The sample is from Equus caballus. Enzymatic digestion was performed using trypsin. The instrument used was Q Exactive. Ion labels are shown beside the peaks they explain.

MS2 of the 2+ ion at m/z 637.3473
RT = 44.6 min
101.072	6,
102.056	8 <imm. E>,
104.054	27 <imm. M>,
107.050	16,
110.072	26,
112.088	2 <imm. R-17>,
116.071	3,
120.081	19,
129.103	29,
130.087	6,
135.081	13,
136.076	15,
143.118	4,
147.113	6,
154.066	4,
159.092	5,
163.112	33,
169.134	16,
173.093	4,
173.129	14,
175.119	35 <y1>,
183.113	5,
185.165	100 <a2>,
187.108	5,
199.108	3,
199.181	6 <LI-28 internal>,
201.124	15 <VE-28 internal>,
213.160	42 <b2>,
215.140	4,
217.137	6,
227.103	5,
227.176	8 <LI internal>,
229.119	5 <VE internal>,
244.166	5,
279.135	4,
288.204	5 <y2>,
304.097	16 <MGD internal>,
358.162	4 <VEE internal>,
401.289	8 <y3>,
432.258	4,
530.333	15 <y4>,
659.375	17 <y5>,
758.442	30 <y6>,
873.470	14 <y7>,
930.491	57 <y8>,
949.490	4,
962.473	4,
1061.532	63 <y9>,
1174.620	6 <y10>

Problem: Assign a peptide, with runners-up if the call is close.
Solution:
* VLMGDVEELIR: 0.99

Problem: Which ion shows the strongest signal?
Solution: m/z 185.165 represents a2, namely the first 2 residues (VL), charge 1+, minus CO.

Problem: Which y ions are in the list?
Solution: y1, y2, y3, y4, y5, y6, y7, y8, y9 and y10.